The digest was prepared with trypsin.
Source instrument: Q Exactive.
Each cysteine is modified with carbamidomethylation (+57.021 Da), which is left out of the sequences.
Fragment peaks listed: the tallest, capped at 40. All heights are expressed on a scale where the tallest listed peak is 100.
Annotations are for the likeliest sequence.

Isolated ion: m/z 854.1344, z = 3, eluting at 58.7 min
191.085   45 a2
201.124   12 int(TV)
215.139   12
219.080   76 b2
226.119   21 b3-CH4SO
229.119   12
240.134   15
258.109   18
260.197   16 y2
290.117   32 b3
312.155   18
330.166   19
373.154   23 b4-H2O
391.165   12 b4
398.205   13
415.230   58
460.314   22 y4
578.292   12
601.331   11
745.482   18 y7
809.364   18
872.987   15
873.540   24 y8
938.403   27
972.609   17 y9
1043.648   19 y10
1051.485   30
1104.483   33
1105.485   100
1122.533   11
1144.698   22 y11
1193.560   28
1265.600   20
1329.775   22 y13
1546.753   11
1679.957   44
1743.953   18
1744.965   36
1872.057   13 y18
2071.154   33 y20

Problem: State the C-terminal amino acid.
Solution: Residue: lysine (K).

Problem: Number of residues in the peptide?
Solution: The peptide is 25 residues long.

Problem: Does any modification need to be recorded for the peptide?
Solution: Yes, the peptide has oxidation on M1 and oxidation on M12.

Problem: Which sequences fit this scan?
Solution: M(+15.99)AATVAQKPGLM(+15.99)GQTAVQTAISILK
Certainty: 98%
Not ruled out: none

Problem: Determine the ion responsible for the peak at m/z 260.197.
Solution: m/z 260.197 is assigned as y2, that is, the last 2 residues (LK), charge 1+.

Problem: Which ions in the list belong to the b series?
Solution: b2, b3 and b4.

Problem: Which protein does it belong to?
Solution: D-ribose ABC transporter substrate-binding protein (FUT82_10675, A0AAE6M819, Treponema phagedenis), residues 255 to 279 (shared; other genes: 1).

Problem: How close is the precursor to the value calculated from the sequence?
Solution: The theoretical value, m/z 854.1328, yields a relative error of +1.9 ppm.